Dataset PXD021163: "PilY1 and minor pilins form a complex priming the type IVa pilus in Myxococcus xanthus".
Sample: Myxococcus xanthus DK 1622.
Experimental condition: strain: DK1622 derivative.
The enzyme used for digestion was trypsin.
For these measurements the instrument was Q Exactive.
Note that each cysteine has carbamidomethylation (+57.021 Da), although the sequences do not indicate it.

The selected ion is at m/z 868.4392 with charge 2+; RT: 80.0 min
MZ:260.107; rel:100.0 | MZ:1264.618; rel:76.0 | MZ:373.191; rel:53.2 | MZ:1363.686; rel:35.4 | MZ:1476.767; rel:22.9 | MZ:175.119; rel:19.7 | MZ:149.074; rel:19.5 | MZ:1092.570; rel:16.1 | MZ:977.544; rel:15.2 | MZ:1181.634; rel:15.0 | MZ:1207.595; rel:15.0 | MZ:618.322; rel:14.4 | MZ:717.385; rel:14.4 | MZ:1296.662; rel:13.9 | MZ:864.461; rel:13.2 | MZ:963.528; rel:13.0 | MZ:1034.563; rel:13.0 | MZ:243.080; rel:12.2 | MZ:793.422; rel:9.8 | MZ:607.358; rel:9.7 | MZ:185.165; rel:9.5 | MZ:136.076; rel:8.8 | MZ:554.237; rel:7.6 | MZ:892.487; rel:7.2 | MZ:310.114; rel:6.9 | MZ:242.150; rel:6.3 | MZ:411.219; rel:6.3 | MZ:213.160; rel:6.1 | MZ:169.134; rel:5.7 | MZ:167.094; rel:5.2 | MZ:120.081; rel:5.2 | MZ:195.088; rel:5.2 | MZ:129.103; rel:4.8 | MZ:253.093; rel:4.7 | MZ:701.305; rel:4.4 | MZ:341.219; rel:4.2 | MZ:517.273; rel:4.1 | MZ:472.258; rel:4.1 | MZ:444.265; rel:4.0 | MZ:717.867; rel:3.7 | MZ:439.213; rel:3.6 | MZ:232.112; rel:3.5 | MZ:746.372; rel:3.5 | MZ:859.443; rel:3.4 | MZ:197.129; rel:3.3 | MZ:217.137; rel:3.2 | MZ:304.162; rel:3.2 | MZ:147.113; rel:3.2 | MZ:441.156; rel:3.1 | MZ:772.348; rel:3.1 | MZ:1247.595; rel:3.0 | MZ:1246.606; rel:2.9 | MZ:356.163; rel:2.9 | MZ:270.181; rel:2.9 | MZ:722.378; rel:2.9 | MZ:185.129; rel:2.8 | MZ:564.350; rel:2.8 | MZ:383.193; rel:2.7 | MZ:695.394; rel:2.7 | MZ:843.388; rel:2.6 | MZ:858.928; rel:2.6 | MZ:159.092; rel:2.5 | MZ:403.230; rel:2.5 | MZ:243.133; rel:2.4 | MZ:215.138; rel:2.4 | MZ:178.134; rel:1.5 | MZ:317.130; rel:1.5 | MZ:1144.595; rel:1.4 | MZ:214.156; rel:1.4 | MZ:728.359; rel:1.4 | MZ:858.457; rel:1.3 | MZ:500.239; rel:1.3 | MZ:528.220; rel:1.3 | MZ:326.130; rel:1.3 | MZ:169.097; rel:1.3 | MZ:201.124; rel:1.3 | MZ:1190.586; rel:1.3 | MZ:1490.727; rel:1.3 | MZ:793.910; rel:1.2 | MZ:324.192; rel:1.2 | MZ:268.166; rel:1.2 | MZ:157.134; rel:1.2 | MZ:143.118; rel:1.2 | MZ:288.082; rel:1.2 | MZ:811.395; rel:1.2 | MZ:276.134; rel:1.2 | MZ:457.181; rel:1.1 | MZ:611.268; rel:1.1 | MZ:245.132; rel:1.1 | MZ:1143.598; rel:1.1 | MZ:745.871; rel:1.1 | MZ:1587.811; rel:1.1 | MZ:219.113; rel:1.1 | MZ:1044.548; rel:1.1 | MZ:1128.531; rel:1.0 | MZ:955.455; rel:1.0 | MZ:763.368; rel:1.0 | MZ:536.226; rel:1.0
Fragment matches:
175.119 → y1 +R
304.162 → y2 +E
403.230 → y3 +V
517.273 → y4 +N
618.322 → y5 +T
717.385 → y6 +V
864.461 → y7 +F
977.544 → y8 +L
1092.570 → y9 +D
1207.595 → y10 +D
1264.618 → y11 +G
1363.686 → y12 +V
1476.767 → y13 +L
260.107 → b2 +MQ
373.191 → b3 +L
472.258 → b4 +V
1246.606 → y11-H2O
1247.595 → y11-NH3
1587.811 → y14-NH3
793.910 → y14-H2O^2
243.080 → b2-NH3
356.163 → b3-NH3
232.112 → a2
444.265 → a4
185.165 → int. LV-CO
201.124 → int. VT
213.160 → int. LV
214.156 → int. QL-CO
242.150 → int. QL
270.181 → int. LVG
288.082 → int. GDD
341.219 → int. QLV
120.081 → imm. F
Shortlist:
- MQLVGDDLFVTNVER [99%]
Mods: none; Molecular formula: C75H122N20O25S; Matched intensity: 66%; Bond coverage: 13 of 14; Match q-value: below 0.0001; Precursor neutral mass: 1734.864 Da; Residues whose order the peaks leave open: M1-Q2